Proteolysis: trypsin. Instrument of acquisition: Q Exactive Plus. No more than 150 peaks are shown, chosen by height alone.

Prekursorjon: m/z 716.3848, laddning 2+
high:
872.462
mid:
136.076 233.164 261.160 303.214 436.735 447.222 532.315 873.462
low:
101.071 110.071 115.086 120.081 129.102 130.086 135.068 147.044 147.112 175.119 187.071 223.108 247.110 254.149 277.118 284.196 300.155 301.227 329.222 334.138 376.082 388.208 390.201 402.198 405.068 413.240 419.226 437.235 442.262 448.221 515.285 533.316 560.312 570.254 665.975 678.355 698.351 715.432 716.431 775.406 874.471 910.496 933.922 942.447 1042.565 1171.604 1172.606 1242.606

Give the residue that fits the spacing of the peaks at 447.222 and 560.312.
A gap of 113.090 fits leucine or isoleucine (L/I), residue mass 113.084.

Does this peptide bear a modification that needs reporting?
No, none to report.

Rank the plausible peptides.
LFEGIPPPYDKR, probability 99%

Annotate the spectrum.
120.081: immonium F, 136.076: immonium Y, 175.119: y1, 187.071: int(EG), 233.164: a2, 261.160: b2, 277.118: int(FE), 300.155: int(EGI), 303.214: y2, 334.138: int(FEG), 388.208: y6(2+), 390.201: b3, 419.226: a4, 436.735: y7(2+), 437.235: y7(2+) isotope, 447.222: b4, 448.221: b4 isotope, 532.315: a5, 533.316: a5 isotope, 560.312: b5, 570.254: int(PPPYD), 678.355: y5, 698.351: int(PPPYDK), 775.406: y6, 872.462: y7, 873.462: y7 isotope, 874.471: y7 2nd isotope, 1042.565: y9, 1171.604: y10, 1172.606: y10 isotope